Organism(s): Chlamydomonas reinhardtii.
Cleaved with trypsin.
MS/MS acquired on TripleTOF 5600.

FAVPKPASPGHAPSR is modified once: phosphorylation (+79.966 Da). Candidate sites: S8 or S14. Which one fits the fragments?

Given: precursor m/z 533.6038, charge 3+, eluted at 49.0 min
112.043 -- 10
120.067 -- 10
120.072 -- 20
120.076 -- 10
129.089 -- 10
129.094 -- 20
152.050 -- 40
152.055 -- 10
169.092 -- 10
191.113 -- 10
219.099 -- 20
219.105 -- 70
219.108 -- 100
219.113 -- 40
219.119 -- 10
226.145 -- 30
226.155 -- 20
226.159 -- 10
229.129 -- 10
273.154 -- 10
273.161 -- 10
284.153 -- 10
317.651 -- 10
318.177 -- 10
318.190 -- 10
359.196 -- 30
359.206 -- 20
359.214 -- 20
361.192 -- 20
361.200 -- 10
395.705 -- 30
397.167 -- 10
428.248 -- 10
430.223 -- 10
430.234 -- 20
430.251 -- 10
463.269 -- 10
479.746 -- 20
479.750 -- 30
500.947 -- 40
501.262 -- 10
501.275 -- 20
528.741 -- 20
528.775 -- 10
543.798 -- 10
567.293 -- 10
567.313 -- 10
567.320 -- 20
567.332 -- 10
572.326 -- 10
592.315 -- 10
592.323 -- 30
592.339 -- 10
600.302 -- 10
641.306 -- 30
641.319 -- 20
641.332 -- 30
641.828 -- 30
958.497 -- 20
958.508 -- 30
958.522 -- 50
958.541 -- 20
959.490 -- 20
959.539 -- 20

Site: S8. Peptide: FAVPKPAS(ph)PGHAPSR. Evidence: y3 at 359.206, y7 2+ at 361.192 and y4 at 430.234. Fits S8. Does not fit S14.

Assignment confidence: 99%
Interpreted peaks: {"b2": 219.113, "y5 2+": 284.153, "b3": 318.177, "y3": 359.206, "y7 2+": 361.192, "y8-H3PO4 2+": 395.705, "y4": 430.234, "y10-H3PO4 2+": 479.746, "precursor-H3PO4 3+": 500.947, "y10 2+": 528.741, "y11-H3PO4 2+": 543.798, "y5": 567.293, "y12-H3PO4 2+": 592.323, "y12 2+": 641.306, "y10-H3PO4": 958.497}